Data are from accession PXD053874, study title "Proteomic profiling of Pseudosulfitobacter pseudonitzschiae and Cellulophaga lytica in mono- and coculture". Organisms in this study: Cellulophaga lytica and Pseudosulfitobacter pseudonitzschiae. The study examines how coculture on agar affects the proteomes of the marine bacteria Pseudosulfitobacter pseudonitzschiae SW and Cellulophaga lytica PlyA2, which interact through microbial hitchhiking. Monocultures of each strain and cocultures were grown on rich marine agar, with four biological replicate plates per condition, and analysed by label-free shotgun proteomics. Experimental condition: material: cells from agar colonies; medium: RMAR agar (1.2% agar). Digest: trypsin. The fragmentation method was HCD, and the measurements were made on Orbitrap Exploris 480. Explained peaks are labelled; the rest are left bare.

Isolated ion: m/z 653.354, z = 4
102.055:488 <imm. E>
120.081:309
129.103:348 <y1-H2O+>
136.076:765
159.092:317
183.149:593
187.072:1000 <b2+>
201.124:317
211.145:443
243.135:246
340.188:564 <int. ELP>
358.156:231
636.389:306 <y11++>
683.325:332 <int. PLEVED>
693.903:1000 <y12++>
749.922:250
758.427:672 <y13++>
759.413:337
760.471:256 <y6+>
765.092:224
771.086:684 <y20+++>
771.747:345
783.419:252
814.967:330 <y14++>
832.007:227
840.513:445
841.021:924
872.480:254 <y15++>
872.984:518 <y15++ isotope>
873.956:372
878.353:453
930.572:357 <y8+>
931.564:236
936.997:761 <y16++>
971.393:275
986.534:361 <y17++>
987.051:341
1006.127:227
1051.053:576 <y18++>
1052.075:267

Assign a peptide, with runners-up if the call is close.
GELPLEVEDLEDEVLGLKTRLDK
How sure: 0.99